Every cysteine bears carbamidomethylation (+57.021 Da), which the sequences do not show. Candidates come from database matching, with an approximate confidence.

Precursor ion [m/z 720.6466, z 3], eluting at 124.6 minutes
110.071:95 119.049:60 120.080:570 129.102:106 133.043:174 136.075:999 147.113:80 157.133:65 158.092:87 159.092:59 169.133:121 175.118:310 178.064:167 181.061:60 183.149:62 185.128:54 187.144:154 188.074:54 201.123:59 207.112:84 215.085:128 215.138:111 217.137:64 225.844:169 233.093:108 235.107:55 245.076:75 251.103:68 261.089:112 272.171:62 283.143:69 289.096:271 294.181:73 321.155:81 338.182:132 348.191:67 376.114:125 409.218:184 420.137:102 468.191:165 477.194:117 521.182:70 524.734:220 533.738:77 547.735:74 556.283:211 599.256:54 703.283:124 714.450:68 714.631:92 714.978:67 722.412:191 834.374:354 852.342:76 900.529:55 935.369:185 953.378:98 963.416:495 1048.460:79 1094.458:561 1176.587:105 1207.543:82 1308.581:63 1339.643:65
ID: CQMTSLMTIMEDYFAYR
Confidence: very high
Runners-up: none
PTMs: only the fixed ones; Elemental formula: C93H142N22O29S4; Precursor mass error: -0.7 ppm; Explained intensity: 71%; Cleavages seen: 12 of 16; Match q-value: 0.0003; Observed mass: 2158.918 Da; Order taken from the database: C1-Q2, S5-M7, D12-Y13
Peak identities:
136.075 → imm Y
120.080 → imm F
1094.458 → y8
963.416 → y7
834.374 → y6
175.118 → y1
289.096 → b2
556.283 → y4
935.369 → b8-H2O
409.218 → y3
133.043 → a1
187.144 → int. TI-CO
338.182 → y2
215.085 → int. MT-H2O
376.114 → int. MED
703.283 → b6-H2O
261.089 → int. ME
215.138 → int. TI
233.093 → int. MT
420.137 → b3
953.378 → b8
714.631 → p-H2O 3+
158.092 → y1-NH3
207.112 → int. AY-CO
1207.543 → y9
321.155 → y2-NH3
1048.460 → b9-H2O
852.342 → b7
245.076 → int. ED
547.735 → y8 2+
521.182 → b4
714.978 → p-NH3 3+
1308.581 → y10
201.123 → int. SL
235.107 → int. AY

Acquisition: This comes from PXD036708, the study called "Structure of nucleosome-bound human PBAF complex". The sample analysed here came from Homo sapiens. Protease used: trypsin. Instrument: Q Exactive, HCD.